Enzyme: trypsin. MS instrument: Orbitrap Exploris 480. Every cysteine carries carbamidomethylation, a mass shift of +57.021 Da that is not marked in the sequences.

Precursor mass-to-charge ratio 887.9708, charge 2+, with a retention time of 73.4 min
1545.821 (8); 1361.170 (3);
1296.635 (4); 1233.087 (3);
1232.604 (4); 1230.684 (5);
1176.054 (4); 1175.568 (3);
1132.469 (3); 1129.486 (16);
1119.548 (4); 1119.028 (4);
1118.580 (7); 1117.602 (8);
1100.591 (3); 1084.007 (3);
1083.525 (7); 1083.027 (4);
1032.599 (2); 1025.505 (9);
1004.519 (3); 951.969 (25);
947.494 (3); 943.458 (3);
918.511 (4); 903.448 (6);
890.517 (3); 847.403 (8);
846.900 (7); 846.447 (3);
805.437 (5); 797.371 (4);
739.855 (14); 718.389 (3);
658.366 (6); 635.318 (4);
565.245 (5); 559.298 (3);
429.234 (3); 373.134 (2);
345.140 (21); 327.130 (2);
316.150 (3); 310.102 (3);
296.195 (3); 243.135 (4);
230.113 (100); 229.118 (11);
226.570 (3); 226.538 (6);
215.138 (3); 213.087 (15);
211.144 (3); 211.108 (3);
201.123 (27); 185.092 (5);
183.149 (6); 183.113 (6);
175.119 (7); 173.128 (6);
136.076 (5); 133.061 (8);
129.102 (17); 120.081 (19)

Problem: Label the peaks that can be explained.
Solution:
133.06  y1 +N
230.11  y2 +P
345.14  y3 +D
201.12  b2 +SI
718.39  b6
846.45  b8 +GA
947.49  b9 +T
1004.52  b10 +G
1117.60  b11 +I
559.30  b11^2
1230.68  b12 +I
1545.82  b15 +SID
213.09  y2-NH3
327.13  y3-H2O
183.11  b2-H2O
173.13  a2
229.12  ID internal
316.15  SID internal
429.23  ISID internal
120.08  imm(F)

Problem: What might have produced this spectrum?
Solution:
1) SIKNFQGATGIISIDPN (confidence 99%)

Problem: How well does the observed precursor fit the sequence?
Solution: The calculated m/z equals 887.9703; accordingly, the error equals +0.5 ppm.